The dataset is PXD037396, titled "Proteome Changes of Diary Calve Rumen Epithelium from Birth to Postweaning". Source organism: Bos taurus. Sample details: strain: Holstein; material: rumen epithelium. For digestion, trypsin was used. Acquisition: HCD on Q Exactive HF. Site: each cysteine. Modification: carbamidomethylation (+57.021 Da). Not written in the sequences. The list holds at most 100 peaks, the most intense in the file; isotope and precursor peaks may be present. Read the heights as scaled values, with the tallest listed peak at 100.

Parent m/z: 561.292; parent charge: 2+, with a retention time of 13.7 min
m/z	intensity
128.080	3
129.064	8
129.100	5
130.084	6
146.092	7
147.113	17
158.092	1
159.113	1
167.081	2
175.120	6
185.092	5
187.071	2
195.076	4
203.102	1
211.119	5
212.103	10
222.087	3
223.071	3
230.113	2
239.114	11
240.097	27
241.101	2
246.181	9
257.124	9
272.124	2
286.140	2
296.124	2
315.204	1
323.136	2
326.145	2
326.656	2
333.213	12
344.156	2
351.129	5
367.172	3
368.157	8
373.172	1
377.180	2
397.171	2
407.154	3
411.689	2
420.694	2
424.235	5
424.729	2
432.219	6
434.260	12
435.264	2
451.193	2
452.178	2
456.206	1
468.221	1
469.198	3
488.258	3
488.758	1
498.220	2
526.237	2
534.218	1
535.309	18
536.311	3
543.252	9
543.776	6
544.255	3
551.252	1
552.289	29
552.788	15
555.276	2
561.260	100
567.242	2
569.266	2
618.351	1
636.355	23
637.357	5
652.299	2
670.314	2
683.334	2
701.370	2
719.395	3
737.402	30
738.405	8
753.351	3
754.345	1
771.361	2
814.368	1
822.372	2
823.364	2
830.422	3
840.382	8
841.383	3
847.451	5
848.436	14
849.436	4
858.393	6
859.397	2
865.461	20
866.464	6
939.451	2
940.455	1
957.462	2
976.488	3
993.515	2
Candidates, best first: {"QQQTTTTSVK": "very strong"}
Modified residues: none
Calculated mass: 1120.5724 Da
Backbone bonds with an ion: 9 of 9
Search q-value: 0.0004
Protein match: KRT4 protein (KRT4, A4IFP2)
Observed mass: 1120.569 Da
Marked peaks: 130.084 [y1-NH3+] | 147.113 [y1+] | 185.092 [internal TT-H2O] | 203.102 [internal TT] | 212.103 [internal QT-H2O] | 230.113 [internal QT] | 239.114 [b2-H2O+] | 240.097 [b2-NH3+] | 241.101 [b2-NH3+ 13C] | 246.181 [y2+] | 257.124 [b2+] | 315.204 [y3-H2O+] | 333.213 [y3+] | 367.172 [b3-H2O+] | 368.157 [b3-NH3+] | 424.235 [y8-H2O++] | 434.260 [y4+] | 435.264 [y4+ 13C] | 468.221 [b4-H2O+] | 469.198 [b4-NH3+] | 488.258 [y9-H2O++] | 488.758 [y9-H2O++ 13C] | 535.309 [y5+] | 536.311 [y5+ 13C] | 552.289 [prec-H2O++] | 552.788 [prec-H2O++ 13C] | 569.266 [b5-H2O+] | 618.351 [y6-H2O+] | 636.355 [y6+] | 637.357 [y6+ 13C] | 670.314 [b6-H2O+] | 719.395 [y7-H2O+] | 737.402 [y7+] | 738.405 [y7+ 13C] | 771.361 [b7-H2O+] | 847.451 [y8-H2O+] | 848.436 [y8-NH3+] | 849.436 [y8-NH3+ 13C] | 858.393 [b8-H2O+] | 859.397 [b8-H2O+ 13C] | 865.461 [y8+] | 866.464 [y8+ 13C] | 957.462 [b9-H2O+] | 976.488 [y9-NH3+] | 993.515 [y9+]